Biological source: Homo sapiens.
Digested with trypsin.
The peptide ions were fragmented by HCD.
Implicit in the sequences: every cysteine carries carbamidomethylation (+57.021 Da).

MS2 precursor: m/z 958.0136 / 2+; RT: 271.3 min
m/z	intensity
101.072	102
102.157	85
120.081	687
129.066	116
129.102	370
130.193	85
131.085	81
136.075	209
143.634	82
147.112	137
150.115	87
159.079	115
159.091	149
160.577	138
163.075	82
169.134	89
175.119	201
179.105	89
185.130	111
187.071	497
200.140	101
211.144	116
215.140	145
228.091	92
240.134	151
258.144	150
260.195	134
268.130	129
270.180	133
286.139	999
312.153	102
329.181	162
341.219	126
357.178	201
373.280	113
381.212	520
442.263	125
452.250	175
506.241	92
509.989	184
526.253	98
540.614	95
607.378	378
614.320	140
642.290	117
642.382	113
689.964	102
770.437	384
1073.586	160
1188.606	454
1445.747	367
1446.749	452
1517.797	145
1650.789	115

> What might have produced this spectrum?
EGVLASGIDGFVYSFIIK
Conf.: almost certain, 99%
Also possible: none

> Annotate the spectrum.
b3 (286.139), F immonium (120.081), b4-H2O (381.212), b2 (187.071), y10 (1188.606), y13 13C (1446.749), y6 (770.437), y5 (607.378), y1-H2O (129.102), y13 (1445.747), Y immonium (136.075), b5-H2O (452.250), int. LASG (329.181), y9 (1073.586), a3 (258.144), b7 (614.320), y1 (147.112), y2 (260.195), int. GVL (270.180), b3-H2O (268.130), int. GVLA (341.219), a2 (159.079), y3 (373.280)

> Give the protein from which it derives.
Cilia- and flagella-associated protein 43 (CFAP43, Q8NDM7), residues 314 to 331.

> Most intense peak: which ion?
m/z 286.139 is labelled b3, which refers to the first 3 residues (EGV), charge 1+.

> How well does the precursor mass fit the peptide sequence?
Against the calculated m/z of 958.0142, the error is -0.6 ppm.